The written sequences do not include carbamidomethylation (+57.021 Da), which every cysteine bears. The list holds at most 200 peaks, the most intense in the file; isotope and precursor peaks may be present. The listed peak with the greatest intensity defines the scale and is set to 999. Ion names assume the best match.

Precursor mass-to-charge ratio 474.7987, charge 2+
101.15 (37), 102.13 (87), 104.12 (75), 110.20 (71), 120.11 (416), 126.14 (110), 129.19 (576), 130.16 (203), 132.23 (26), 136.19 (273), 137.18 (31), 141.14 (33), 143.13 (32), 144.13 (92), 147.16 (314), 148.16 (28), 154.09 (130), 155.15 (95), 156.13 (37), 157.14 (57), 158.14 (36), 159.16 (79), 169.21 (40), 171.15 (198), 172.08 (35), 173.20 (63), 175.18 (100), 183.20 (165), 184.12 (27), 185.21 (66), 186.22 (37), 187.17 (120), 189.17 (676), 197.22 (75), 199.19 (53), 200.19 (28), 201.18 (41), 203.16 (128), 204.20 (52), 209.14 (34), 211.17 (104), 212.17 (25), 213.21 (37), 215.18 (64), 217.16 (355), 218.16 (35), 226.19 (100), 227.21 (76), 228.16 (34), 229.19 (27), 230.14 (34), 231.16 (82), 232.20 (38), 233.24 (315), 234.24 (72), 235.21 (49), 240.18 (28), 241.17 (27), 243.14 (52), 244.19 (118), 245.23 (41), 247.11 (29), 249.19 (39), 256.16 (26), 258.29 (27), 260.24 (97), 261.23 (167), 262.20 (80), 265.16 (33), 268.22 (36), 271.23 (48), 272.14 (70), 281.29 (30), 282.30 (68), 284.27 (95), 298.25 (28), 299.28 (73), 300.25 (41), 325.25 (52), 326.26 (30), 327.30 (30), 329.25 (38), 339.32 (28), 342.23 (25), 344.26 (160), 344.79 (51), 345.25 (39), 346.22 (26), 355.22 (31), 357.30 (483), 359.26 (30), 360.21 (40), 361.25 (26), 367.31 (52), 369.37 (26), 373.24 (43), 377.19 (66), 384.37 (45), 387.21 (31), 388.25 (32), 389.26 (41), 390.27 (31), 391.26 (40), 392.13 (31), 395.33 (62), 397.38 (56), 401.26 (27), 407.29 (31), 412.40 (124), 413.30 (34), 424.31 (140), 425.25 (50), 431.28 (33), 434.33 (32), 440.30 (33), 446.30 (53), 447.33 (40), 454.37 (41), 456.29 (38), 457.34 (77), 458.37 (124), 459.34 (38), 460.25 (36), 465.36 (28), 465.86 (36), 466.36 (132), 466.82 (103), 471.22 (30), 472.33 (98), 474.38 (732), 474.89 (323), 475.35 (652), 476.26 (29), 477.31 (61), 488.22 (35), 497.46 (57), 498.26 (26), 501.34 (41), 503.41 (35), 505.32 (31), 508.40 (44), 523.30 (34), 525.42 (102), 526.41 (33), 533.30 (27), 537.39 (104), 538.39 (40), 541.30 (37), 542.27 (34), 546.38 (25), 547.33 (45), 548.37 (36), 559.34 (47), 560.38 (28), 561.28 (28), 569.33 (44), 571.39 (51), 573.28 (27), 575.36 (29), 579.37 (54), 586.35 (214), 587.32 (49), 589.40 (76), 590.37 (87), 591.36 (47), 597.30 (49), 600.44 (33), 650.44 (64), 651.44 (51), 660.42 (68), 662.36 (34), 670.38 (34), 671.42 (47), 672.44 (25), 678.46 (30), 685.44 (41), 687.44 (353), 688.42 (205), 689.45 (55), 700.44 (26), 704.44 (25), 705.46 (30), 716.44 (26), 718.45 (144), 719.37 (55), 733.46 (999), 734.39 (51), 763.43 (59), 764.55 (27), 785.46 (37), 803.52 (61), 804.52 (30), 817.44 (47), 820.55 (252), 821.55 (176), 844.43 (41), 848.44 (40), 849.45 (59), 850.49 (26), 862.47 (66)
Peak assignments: 147.16 -> y1 +K, 261.23 -> y2 +N, 424.31 -> y3 +Y, 537.39 -> y4 +L, 650.44 -> y5 +L, 820.55 -> y7 +GL, 299.28 -> b3 +KGL, 412.40 -> b4 +L, 525.42 -> b5 +L, 129.19 -> y1-H2O, 244.19 -> y2-NH3, 281.29 -> b3-H2O, 101.15 -> a1, 271.23 -> a3, 136.19 -> immonium Y, 413.30 -> b4 isotope, 425.25 -> y3 isotope, 526.41 -> b5 isotope, 538.39 -> y4 isotope
Candidate peptides: {"KGLLLYNK": "secure"}
Mods: none
Chemical formula: C45H77N11O11
Bonds covered: 6 of 7
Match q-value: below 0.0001
Species: Nitrosopumilus maritimus
Neutral mass: 947.583 Da

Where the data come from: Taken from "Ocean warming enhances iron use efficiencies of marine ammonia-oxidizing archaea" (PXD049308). Sample: Nitrosopumilus maritimus SCM1. Conditions of this sample: strain: SCM1; material: whole cells; medium: trace metal clean medium with 1 mM ammonia. Protein digestion was performed with trypsin. The instrument was Orbitrap Fusion. Fragment m/z values are accurate only to about 0.5.